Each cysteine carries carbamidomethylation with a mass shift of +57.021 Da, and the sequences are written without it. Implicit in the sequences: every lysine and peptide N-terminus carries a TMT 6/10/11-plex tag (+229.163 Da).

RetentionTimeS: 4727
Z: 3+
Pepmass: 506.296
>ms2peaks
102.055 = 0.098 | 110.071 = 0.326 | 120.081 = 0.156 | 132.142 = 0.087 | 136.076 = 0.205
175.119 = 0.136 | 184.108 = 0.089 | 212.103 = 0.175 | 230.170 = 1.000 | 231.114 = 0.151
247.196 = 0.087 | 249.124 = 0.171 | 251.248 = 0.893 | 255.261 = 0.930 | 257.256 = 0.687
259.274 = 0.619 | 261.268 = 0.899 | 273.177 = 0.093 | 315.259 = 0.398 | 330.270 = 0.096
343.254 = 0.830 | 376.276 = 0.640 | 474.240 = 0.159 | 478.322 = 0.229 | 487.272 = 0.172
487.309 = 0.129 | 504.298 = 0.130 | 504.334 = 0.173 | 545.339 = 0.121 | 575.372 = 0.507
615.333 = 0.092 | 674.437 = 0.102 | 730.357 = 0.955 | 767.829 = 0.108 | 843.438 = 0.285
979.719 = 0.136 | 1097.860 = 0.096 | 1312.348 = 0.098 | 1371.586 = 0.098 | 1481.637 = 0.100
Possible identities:
1) EQQDLVAQK: near certain
Calculated mass: 1515.8663 Da | Matched intensity: 33% | Cleavages seen: 7 of 8 | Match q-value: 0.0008 | From protein: CCDC81 HU domain-containing protein (MGAL_10B040399, A0A8B6F3E2) | Observed mass: 1515.866 Da
Ions assigned: 376.28 is y1; 504.33 is y2; 575.37 is y3; 674.44 is y4; 487.27 is b2; 615.33 is b3; 730.36 is b4; 843.44 is b5; 487.31 is y2-NH3; 102.06 is immonium E; 230.17 is whole tag

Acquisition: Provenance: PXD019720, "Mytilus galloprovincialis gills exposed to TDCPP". The sample under study is from Mytilus galloprovincialis. Sample conditions: run type: fraction series; material: gills; mixed conditions: control, solvent control (acetone) and TDCPP 10 µg/L at 7 and 28 days; extract: high pH reversed-phase peptide fraction; fraction: fraction 3. The proteins were cleaved with trypsin. For these measurements the instrument was LTQ Orbitrap Elite.